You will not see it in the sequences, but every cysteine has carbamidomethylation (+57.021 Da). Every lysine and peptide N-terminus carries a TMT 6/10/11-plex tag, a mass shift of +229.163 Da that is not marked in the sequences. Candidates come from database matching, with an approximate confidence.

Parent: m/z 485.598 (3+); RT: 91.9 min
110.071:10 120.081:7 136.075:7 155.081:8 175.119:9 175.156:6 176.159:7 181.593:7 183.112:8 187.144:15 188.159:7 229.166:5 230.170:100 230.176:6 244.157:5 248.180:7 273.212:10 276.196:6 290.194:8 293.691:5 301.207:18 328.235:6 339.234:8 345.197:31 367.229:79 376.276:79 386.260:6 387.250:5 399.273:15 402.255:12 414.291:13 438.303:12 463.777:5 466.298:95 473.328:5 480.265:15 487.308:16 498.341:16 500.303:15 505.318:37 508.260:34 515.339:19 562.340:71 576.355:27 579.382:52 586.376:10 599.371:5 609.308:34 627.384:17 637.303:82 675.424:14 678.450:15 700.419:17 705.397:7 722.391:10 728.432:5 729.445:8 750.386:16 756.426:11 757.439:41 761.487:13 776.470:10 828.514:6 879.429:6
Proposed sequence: DYELEAEK, confident
Mods: only the fixed ones | Monoisotopic mass: 1453.7706 Da | Intensity explained: 40% | Order taken from the database: none
Fragment assignments: 230.170 = whole tag | 637.303 = b3 | 376.276 = y1 | 505.318 = y2 | 609.308 = a3 | 508.260 = b2 | 345.197 = b1 | 576.355 = y3 | 750.386 = b4 | 487.308 = y2-H2O | 480.265 = a2 | 722.391 = a4 | 136.075 = imm(Y) | 705.397 = y4 | 879.429 = b5 | 244.157 = y2-H2O^2

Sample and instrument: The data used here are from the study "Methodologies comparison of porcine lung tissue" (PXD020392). Organism of origin: Sus scrofa domesticus. Conditions of this sample: material: lung tissue; tmt mix: control and hydrogen sulfide inhalation lung samples; fraction: fraction 4. Digestion enzyme: trypsin. Acquisition details: instrument Orbitrap Fusion Lumos, fragmentation HCD.